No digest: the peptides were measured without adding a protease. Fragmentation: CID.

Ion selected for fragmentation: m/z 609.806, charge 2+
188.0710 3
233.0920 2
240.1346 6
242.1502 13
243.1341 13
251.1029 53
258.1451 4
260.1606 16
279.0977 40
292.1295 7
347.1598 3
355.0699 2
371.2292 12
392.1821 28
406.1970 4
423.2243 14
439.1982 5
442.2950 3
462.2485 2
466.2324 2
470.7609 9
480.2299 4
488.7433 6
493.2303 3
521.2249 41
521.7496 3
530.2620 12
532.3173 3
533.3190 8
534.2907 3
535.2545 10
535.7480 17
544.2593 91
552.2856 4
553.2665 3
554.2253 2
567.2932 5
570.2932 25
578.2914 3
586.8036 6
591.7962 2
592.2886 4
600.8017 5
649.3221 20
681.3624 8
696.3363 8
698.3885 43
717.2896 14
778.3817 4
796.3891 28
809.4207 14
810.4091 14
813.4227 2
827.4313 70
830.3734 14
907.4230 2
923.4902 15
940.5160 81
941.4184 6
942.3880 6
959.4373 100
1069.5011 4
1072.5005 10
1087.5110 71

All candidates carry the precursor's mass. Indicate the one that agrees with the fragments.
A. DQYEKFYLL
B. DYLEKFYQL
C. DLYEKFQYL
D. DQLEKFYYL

The answer is B, DYLEKFYQL. Tally of matched b and y ions: 3 for A, 15 for B, 11 for C and 3 for D.

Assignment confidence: very high
Peak assignments: 260.1606 is y2, 423.2243 is y3, 570.2932 is y4, 698.3885 is y5, 827.4313 is y6, 940.5160 is y7, 470.7609 is y7^2+, 279.0977 is b2, 392.1821 is b3, 521.2249 is b4, 649.3221 is b5, 796.3891 is b6, 480.2299 is b7^2+, 1087.5110 is b8, 544.2593 is b8^2+, 242.1502 is y2-H2O, 243.1341 is y2-NH3, 406.1970 is y3-NH3, 552.2856 is y4-H2O, 553.2665 is y4-NH3, 681.3624 is y5-NH3, 809.4207 is y6-H2O, 810.4091 is y6-NH3, 923.4902 is y7-NH3, 462.2485 is y7-NH3^2+, 778.3817 is b6-H2O, 1069.5011 is b8-H2O, 535.2545 is b8-H2O^2+, 535.7480 is b8-NH3^2+, 251.1029 is a2, 493.2303 is a4, 600.8017 is p-H2O^2+, 240.1346 is internal EK-H2O, 258.1451 is internal EK, 292.1295 is internal YQ, 371.2292 is internal LEK, 439.1982 is internal FYQ, 534.2907 is internal YLEK, 567.2932 is internal KFYQ